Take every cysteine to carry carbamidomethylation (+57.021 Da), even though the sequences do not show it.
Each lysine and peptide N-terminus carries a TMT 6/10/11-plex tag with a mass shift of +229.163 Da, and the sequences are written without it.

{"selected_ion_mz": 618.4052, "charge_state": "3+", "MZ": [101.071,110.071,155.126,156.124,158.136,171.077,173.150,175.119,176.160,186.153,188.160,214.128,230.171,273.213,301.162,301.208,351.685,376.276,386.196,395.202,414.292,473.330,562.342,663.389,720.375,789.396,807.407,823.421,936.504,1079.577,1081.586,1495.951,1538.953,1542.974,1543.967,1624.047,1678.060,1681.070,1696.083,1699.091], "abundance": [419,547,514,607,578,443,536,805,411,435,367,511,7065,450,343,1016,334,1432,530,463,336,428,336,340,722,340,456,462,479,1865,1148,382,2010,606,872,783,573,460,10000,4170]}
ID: LKEQYKK [tentative]
Precursor neutral mass: 1852.194 Da
Ions assigned:
y1: 376.276
immonium Q: 101.071
intact tag: 230.171

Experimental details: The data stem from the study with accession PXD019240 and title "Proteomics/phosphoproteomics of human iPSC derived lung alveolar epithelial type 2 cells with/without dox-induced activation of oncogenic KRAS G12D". Species of origin: Homo sapiens. Experimental condition: strain: iPSC line with NKX2-1 GFP and SFTPC tdTomato reporters; material: iPSC-derived alveolar epithelial type 2 cells; genotype: doxycycline-inducible KRAS G12D in AAVS1; extract: whole proteome; tmt mix: doxycycline vs vehicle. Digestion protease: trypsin. These spectra were measured on Q Exactive HF-X. Where isotope peaks gave a fragment's charge, it was converted to its singly charged m/z.